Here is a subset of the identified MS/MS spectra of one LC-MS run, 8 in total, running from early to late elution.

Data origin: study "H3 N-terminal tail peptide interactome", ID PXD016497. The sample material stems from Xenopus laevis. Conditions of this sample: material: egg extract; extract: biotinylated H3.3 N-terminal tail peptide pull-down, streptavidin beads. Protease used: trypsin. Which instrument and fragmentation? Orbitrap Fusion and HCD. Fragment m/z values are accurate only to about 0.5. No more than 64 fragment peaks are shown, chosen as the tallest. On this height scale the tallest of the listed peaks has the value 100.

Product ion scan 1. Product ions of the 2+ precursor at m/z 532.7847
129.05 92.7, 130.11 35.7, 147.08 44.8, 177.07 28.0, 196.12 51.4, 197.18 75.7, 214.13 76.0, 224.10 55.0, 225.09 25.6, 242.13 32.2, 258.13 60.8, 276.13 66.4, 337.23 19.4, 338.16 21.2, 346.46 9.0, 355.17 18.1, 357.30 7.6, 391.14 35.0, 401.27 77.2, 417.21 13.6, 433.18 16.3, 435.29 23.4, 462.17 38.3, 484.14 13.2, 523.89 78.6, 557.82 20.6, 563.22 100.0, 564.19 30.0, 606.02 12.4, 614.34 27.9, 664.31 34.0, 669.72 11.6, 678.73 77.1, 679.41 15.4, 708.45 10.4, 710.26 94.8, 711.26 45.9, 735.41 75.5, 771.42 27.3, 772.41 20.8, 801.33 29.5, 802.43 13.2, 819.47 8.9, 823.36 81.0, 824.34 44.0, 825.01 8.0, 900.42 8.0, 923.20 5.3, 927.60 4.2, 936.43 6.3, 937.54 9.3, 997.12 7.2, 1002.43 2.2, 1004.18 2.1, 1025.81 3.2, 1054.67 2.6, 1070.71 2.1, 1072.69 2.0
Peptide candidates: {"QLLFTADEK": "99%"}
What each peak is:
| m/z | ion |
|---|---|
| 129.05 | y1-H2O |
| 147.08 | y1 |
| 214.13 | a2 |
| 224.10 | b2-H2O |
| 242.13 | b2 |
| 276.13 | y2 |
| 337.23 | b3-H2O |
| 338.16 | b3-NH3 |
| 355.17 | b3 |
| 391.14 | y3 |
| 462.17 | y4 |
| 523.89 | precursor-H2O(2+) |
| 563.22 | y5 |
| 564.19 | y5 M+1 |
| 710.26 | y6 |
| 711.26 | y6 M+1 |
| 771.42 | b7-H2O |
| 823.36 | y7 |
| 824.34 | y7 M+1 |
| 900.42 | b8-H2O |
| 936.43 | y8 |

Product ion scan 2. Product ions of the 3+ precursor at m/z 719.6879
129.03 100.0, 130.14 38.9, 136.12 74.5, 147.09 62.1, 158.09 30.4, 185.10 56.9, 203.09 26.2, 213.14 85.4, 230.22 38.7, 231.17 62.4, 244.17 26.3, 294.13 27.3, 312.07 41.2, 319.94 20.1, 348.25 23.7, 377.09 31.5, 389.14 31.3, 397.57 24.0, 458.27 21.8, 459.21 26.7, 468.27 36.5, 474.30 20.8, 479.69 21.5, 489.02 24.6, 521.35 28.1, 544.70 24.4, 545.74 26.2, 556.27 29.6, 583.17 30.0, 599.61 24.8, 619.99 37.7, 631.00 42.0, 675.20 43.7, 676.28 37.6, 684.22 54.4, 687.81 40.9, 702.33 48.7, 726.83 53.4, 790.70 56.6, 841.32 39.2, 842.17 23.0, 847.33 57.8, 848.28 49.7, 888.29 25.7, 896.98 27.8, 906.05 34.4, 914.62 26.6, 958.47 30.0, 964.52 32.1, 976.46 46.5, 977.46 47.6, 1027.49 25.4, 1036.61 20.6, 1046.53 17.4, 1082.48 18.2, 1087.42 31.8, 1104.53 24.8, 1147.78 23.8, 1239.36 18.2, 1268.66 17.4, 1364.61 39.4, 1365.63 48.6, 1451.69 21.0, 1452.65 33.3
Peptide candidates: {"ETVFTKSPYQEYTDHLAK": "99%"}
What each peak is:
| m/z | ion |
|---|---|
| 129.03 | y1-H2O |
| 136.12 | Imm-Y |
| 147.09 | y1 |
| 203.09 | a2 |
| 231.17 | b2 |
| 397.57 | b7(2+) |
| 459.21 | b4-H2O |
| 468.27 | y4 |
| 489.02 | y8(2+) |
| 583.17 | y5 |
| 684.22 | y6 |
| 726.83 | y12(2+) |
| 790.70 | y13(2+) |
| 841.32 | y14(2+) |
| 847.33 | y7 |
| 914.62 | y15(2+) |
| 976.46 | y8 |
| 1104.53 | y9 |
| 1364.61 | y11 |
| 1451.69 | y12 |

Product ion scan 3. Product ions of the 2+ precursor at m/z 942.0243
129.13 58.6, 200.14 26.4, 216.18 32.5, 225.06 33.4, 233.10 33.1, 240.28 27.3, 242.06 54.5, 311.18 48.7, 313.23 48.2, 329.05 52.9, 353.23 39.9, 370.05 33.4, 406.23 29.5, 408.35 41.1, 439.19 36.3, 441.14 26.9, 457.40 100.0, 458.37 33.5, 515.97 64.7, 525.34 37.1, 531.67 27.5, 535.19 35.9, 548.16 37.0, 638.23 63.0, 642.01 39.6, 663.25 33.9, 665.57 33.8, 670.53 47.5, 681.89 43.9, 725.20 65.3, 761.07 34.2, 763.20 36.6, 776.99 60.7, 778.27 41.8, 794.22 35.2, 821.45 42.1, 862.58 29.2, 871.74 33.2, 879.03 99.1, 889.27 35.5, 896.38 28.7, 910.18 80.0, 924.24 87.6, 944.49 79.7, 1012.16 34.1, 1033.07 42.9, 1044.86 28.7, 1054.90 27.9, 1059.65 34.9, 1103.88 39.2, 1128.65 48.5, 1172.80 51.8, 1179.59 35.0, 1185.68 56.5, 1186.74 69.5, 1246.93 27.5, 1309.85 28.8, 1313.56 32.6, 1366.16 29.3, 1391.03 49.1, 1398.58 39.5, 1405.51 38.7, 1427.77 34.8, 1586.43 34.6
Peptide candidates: {"LQSQLQGAIVMEKPNVK": "90%"}
What each peak is:
| m/z | ion |
|---|---|
| 129.13 | y1-H2O |
| 225.06 | b2-NH3 |
| 242.06 | b2 |
| 311.18 | b3-H2O |
| 329.05 | b3 |
| 439.19 | b4-H2O or y4-H2O |
| 457.40 | y4 or b4 |
| 778.27 | y14(2+) |
| 821.45 | y15(2+) |
| 944.49 | y8 |
| 1128.65 | y10 |
| 1185.68 | y11 |
| 1313.56 | y12 |

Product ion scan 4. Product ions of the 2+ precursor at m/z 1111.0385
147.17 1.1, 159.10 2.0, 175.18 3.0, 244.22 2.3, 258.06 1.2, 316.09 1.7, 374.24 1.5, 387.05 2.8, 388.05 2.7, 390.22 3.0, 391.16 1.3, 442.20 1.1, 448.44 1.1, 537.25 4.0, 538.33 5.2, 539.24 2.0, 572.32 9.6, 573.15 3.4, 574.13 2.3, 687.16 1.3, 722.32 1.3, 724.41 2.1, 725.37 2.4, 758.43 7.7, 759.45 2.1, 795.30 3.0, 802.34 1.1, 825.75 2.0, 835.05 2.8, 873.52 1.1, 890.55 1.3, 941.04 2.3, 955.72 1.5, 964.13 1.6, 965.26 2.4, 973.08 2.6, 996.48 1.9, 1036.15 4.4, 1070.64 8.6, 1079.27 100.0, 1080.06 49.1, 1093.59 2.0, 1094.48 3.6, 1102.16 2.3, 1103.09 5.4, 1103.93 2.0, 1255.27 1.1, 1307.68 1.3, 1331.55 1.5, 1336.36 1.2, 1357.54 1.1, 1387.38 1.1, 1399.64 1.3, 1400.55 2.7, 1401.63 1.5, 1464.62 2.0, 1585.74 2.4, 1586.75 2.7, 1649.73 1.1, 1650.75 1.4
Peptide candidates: {"FEM[+15.9949]EQNLRQGVDADINGLR": "90%"}
What each peak is:
| m/z | ion |
|---|---|
| 175.18 | y1 |
| 572.32 | y5 |
| 573.15 | y5 M+1 |
| 758.43 | y7 |
| 759.45 | y7 M+1 |
| 795.30 | b6 |
| 835.05 | y15(2+) |
| 973.08 | y17(2+) |
| 1102.16 | precursor-H2O(2+) |
| 1649.73 | b14 |

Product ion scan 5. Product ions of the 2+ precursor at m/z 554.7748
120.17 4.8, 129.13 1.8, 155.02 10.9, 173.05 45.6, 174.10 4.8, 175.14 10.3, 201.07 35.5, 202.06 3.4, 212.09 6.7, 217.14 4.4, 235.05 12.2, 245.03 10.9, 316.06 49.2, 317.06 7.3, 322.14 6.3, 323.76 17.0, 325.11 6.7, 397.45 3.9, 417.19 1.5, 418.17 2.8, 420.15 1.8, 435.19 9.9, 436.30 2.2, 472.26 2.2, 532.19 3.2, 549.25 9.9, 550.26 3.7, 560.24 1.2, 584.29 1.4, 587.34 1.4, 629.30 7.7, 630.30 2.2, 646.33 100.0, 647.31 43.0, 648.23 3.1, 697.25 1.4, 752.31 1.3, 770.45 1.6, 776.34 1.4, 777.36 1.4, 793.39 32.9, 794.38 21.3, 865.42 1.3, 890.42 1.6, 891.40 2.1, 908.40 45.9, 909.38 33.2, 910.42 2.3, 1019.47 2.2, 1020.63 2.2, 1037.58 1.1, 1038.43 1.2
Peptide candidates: {"AEDFPNLFR": "99%"}
What each peak is:
| m/z | ion |
|---|---|
| 120.17 | Imm-F |
| 173.05 | a2 |
| 175.14 | y1 |
| 201.07 | b2 |
| 316.06 | b3 |
| 322.14 | y2 |
| 323.76 | y5(2+) |
| 397.45 | y6(2+) |
| 417.19 | y3-H2O |
| 418.17 | y3-NH3 |
| 435.19 | y3 |
| 436.30 | y3 M+1 |
| 549.25 | y4 |
| 550.26 | y4 M+1 |
| 560.24 | b5 |
| 629.30 | y5-NH3 |
| 630.30 | y5-NH3 M+1 |
| 646.33 | y5 |
| 647.31 | y5 M+1 |
| 793.39 | y6 |
| 794.38 | y6 M+1 |
| 890.42 | y7-H2O |
| 891.40 | y7-NH3 |
| 908.40 | y7 |
| 909.38 | y7 M+1 |
| 1019.47 | y8-H2O |

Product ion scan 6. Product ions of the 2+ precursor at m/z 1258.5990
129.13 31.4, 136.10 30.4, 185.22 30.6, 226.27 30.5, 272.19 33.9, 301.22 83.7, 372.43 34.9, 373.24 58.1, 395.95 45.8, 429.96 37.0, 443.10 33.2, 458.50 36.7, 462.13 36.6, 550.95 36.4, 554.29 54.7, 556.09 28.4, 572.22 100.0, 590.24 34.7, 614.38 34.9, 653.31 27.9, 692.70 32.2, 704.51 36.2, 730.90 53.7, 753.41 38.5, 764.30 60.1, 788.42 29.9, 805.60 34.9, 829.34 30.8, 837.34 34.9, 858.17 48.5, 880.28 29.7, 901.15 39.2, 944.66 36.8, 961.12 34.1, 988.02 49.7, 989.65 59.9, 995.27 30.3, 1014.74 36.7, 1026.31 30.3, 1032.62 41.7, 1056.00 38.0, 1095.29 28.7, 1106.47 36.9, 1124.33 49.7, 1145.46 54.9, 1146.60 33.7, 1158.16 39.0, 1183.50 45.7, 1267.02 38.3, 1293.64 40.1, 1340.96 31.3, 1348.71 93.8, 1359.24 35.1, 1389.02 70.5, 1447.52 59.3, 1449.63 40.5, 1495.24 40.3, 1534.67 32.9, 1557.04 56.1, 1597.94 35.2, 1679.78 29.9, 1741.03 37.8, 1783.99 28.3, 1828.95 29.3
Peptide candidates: {"ASTSATAVSGSFTSDNTSNPLFTPR": "90%"}
What each peak is:
| m/z | ion |
|---|---|
| 272.19 | y2 |
| 373.24 | y3 |
| 572.22 | b7-H2O |
| 590.24 | b7 |
| 1032.62 | y9 |
| 1348.71 | y12 |
| 1449.63 | y13 |
| 1741.03 | y16 |

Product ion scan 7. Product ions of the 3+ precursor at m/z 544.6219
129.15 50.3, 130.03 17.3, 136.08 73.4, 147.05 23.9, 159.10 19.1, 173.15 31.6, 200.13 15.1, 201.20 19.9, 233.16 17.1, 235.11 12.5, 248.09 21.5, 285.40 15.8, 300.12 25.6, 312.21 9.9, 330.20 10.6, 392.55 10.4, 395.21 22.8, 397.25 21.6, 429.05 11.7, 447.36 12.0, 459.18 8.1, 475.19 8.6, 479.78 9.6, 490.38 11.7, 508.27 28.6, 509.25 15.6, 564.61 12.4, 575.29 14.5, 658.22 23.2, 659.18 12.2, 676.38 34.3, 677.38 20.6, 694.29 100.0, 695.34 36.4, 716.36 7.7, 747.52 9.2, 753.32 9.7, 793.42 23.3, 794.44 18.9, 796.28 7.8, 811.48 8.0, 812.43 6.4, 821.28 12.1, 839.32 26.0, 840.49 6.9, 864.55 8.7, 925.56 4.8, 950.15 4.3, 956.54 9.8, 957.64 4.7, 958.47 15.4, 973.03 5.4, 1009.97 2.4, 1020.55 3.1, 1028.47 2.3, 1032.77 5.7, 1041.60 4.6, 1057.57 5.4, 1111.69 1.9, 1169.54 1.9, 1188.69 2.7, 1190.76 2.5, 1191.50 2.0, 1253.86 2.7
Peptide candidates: {"AKFPMTYVGELFTK": "99%"}
What each peak is:
| m/z | ion |
|---|---|
| 129.15 | y1-H2O |
| 136.08 | Imm-Y |
| 147.05 | y1 |
| 200.13 | b2 |
| 248.09 | y2 |
| 330.20 | b3-NH3 |
| 395.21 | y3 |
| 397.25 | y7(2+) |
| 508.27 | y4 |
| 575.29 | b5 |
| 658.22 | b6-H2O |
| 659.18 | b6-H2O M+1 |
| 676.38 | b6 |
| 694.29 | y6 |
| 695.34 | y6 M+1 |
| 793.42 | y7 |
| 839.32 | b7 |
| 840.49 | b7 M+1 |
| 956.54 | y8 |
| 957.64 | y8 M+1 |
| 1057.57 | y9 |
| 1188.69 | y10 |

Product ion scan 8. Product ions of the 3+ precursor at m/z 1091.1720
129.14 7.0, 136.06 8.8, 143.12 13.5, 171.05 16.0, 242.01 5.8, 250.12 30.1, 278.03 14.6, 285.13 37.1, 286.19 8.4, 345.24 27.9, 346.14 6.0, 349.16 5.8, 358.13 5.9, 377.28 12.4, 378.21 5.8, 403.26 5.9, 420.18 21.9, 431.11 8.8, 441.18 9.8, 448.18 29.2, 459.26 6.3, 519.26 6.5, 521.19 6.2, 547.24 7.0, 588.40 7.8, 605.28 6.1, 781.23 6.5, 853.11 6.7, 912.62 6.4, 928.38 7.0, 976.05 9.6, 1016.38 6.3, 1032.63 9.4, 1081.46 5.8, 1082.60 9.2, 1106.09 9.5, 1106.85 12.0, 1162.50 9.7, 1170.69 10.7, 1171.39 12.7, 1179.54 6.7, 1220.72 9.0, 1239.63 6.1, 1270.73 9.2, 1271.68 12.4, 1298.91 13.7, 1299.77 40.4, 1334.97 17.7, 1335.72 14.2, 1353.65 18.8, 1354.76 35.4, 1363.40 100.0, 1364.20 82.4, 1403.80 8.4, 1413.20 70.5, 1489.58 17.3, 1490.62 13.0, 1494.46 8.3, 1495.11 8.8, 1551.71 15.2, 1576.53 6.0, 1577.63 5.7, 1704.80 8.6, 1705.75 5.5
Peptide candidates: {"AVNYVGAGTVEFIMDSKHNFYFMEMNTR": "99%"}
What each peak is:
| m/z | ion |
|---|---|
| 136.06 | Imm-Y |
| 143.12 | a2 or b3(2+) |
| 171.05 | b2 |
| 285.13 | b3 |
| 420.18 | a4 |
| 431.11 | b4-NH3 |
| 448.18 | b4 |
| 519.26 | a5 |
| 521.19 | y4 |
| 547.24 | b5 |
| 781.23 | y6 |
| 853.11 | y13(2+) |
| 928.38 | y7 |
| 976.05 | y15(2+) |
| 1032.63 | y16(2+) |
| 1106.09 | y17(2+) |
| 1170.69 | y18(2+) |
| 1270.73 | y20(2+) |
| 1298.91 | y21(2+) |
| 1334.97 | y22(2+) |
| 1363.40 | y23(2+) |
| 1403.80 | y24-H2O(2+) |
| 1489.58 | y11 |
| 1490.62 | y11 M+1 |
| 1494.46 | y25(2+) |
| 1704.80 | y13 |
| 1705.75 | y13 M+1 |